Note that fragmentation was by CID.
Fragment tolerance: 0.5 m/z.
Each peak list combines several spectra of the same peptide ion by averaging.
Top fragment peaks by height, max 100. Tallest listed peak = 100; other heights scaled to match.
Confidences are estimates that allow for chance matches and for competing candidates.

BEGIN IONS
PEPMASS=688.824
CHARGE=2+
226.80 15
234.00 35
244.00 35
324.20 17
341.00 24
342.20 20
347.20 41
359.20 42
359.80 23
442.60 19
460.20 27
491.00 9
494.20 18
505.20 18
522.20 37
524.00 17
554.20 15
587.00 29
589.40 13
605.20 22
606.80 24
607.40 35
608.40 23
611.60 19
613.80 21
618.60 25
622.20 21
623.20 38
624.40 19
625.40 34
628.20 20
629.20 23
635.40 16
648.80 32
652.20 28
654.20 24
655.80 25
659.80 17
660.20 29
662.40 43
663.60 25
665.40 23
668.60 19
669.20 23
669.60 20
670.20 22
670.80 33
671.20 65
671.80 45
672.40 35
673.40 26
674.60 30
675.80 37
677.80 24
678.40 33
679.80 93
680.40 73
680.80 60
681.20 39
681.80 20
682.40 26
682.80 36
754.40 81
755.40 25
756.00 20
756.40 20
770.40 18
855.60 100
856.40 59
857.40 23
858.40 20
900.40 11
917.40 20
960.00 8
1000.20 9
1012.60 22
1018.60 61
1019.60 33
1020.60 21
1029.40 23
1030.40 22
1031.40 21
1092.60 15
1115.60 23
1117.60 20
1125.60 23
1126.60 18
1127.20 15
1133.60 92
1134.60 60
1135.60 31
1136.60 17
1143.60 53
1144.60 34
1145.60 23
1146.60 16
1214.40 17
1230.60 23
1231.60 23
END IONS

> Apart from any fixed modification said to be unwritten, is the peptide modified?
Affirmative: oxidation on M7.

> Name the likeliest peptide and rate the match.
- DQDYTFM(ox)ILSK (almost certain, 99%)

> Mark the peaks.
234.00: y2, 347.20: y3, 460.20: y4, 607.40: y5, 754.40: y6, 855.60: y7, 1018.60: y8, 1133.60: y9, 244.00: b2, 359.20: b3, 522.20: b4, 623.20: b5, 770.40: b6, 917.40: b7, 1143.60: b9, 1230.60: b10, 589.40: y5-H2O, 341.00: b3-H2O, 505.20: b4-NH3, 605.20: b5-H2O, 900.40: b7-NH3, 1125.60: b9-H2O, 494.20: a4, 1115.60: y9-H2O or a9, 679.80: p-H2O++, 755.40: y6 isotope, 856.40: y7 isotope, 1019.60: y8 isotope, 1126.60: b9-H2O isotope, 1134.60: y9 isotope, 1144.60: b9 isotope

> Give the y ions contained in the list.
y2, y3, y4, y5, y6, y7, y8 and y9.

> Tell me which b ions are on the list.
b2, b3, b4, b5, b6, b7, b9 and b10.